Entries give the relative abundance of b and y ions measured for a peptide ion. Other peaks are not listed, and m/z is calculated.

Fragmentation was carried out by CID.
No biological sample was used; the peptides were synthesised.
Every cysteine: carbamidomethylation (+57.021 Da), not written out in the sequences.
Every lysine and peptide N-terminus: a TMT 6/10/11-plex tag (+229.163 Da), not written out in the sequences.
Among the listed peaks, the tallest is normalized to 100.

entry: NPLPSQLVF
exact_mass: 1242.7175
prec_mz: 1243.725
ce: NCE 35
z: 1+
mz_values: [344.213, 441.266, 554.350, 593.329, 651.403, 690.382, 738.435, 803.466, 866.493, 900.519, 979.577, 1078.646]
intensity_values: [1, 9, 65, 1, 2, 16, 8, 1, 40, 39, 75, 100]
assignment: ["b1", "b2", "b3", "y5", "b4", "y6", "b5", "y7", "b6", "y8", "b7", "b8"]

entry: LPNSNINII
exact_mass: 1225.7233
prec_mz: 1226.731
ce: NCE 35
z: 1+
mz_values: [343.254, 554.350, 641.382, 755.425, 868.509, 884.484, 982.552, 1095.636]
intensity_values: [1, 4, 6, 27, 36, 42, 61, 100]
assignment: ["b1", "b3", "b4", "b5", "b6", "y8", "b7", "b8"]

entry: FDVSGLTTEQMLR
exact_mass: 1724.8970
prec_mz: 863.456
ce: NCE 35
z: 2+
mz_values: [288.203, 377.239, 419.243, 492.266, 547.302, 568.292, 591.334, 617.827, 675.340, 676.345, 678.366, 735.387, 777.392, 848.472, 878.440, 949.519, 991.524, 1048.546, 1050.567, 1135.578, 1179.609, 1234.646, 1307.668, 1349.673, 1438.708, 1551.793]
intensity_values: [2, 17, 2, 100, 28, 1, 25, 4, 5, 8, 17, 19, 8, 31, 13, 14, 8, 14, 8, 38, 20, 64, 6, 23, 8, 13]
assignment: ["y2", "b1", "y3", "b2", "y4", "y10++", "b3", "y11++", "y12++", "y5", "b4", "b5", "y6", "b6", "y7", "b7", "y8", "y9", "b8", "y10", "b9", "y11", "b10", "y12", "b11", "b12"]

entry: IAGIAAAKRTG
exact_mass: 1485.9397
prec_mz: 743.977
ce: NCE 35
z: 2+
mz_values: [333.188, 343.254, 414.291, 452.282, 471.313, 537.335, 572.854, 577.887, 584.397, 655.434, 690.446, 706.461, 726.471, 761.483, 797.508, 832.520, 903.557, 1016.641, 1073.663, 1144.700, 1154.766, 1310.867]
intensity_values: [4, 45, 33, 2, 47, 5, 14, 8, 37, 65, 10, 22, 56, 20, 8, 34, 69, 16, 71, 100, 7, 1]
assignment: ["y3", "b1", "b2", "y7++", "b3", "y9++", "y10++", "b8++", "b4", "b5", "y4", "b10++", "b6", "y5", "b7", "y6", "y7", "y8", "y9", "y10", "b8", "b9"]

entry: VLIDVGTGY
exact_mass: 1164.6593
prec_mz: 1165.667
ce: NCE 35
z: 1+
mz_values: [329.239, 442.323, 555.407, 670.434, 769.502, 826.524, 837.435, 927.571, 984.593]
intensity_values: [4, 22, 27, 100, 58, 31, 2, 36, 26]
assignment: ["b1", "b2", "b3", "b4", "b5", "b6", "y8", "b7", "b8"]

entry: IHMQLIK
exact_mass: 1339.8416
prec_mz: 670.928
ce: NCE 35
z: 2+
mz_values: [343.254, 370.210, 376.276, 426.752, 431.275, 480.313, 489.360, 499.805, 602.444, 611.354, 730.502, 739.412, 852.496, 861.543, 965.580, 998.602]
intensity_values: [51, 3, 89, 2, 1, 45, 76, 40, 47, 36, 54, 36, 60, 69, 51, 100]
assignment: ["b1", "b4++", "y1", "b5++", "y5++", "b2", "y2", "y6++", "y3", "b3", "y4", "b4", "b5", "y5", "b6", "y6"]

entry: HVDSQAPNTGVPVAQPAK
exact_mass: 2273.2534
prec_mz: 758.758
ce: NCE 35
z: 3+
mz_values: [272.686, 336.716, 376.276, 447.313, 470.295, 519.829, 539.778, 544.366, 581.324, 590.301, 598.864, 618.812, 655.885, 668.357, 672.424, 704.411, 716.873, 739.930, 743.461, 766.407, 796.415, 801.925, 803.959, 842.530, 847.475, 865.955, 867.452, 914.481, 939.582, 950.000, 954.523, 1095.672, 1335.685]
intensity_values: [2, 2, 5, 4, 34, 2, 3, 50, 4, 6, 1, 35, 7, 100, 9, 12, 5, 3, 16, 3, 3, 13, 1, 2, 2, 56, 22, 2, 64, 1, 1, 2, 28]
assignment: ["y3++", "y4++", "y1", "y2", "y7++", "y8++", "b8++", "y3", "b3", "b9++", "y10++", "b10++", "y11++", "b4", "y4", "y12++", "b12++", "y13++", "y5", "b13++", "b5", "b14++", "y14++", "y6", "y15++", "b15++", "b6", "b16++", "y7", "b17++", "y17++", "y9", "b11"]

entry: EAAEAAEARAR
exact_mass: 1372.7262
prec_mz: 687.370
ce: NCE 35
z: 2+
mz_values: [246.156, 359.213, 372.709, 402.257, 430.250, 472.749, 473.294, 501.287, 508.268, 564.796, 600.315, 602.337, 630.330, 701.367, 744.411, 772.404, 873.454, 901.446, 944.491, 972.484, 1015.528, 1128.585, 1199.622]
intensity_values: [9, 37, 4, 7, 23, 2, 58, 25, 46, 30, 26, 16, 79, 26, 46, 30, 18, 100, 9, 12, 25, 11, 19]
assignment: ["y2", "b1", "y7++", "y3", "b2", "y9++", "y4", "b3", "y10++", "b9++", "b10++", "y5", "b4", "b5", "y7", "b6", "y8", "b7", "y9", "b8", "y10", "b9", "b10"]